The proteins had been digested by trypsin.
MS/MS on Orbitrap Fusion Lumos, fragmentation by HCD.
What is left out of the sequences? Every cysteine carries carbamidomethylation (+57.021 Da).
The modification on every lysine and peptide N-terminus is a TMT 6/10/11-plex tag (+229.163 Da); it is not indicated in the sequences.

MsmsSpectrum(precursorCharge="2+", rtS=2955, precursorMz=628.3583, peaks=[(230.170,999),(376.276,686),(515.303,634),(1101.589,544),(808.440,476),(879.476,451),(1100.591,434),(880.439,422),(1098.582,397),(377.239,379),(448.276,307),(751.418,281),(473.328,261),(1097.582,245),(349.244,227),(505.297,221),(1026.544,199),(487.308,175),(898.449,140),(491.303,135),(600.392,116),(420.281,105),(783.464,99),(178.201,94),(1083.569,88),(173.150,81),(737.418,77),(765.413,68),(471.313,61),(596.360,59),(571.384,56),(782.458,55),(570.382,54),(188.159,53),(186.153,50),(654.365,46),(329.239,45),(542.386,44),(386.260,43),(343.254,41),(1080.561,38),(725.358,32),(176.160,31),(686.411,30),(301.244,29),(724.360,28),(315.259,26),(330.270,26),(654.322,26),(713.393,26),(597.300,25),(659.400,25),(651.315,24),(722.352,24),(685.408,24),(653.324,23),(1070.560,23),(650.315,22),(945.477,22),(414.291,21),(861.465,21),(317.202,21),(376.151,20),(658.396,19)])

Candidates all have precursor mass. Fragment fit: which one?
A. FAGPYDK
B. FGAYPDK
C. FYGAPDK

The answer is A, FAGPYDK. b and y ions matched: 11 for A, 8 for B and 7 for C.

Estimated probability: 0.99
Annotated peaks: 230.170 = intact tag | 349.244 = a1+ | 376.151 = int PYD | 376.276 = y1+ | 377.239 = b1+ | 420.281 = a2+ | 448.276 = b2+ | 491.303 = y2+ | 505.297 = b3+ | 654.365 = y3+ | 737.418 = a5+ | 751.418 = y4+ | 765.413 = b5+ | 808.440 = y5+ | 861.465 = y6-H2O+ | 879.476 = y6+ | 880.439 = b6+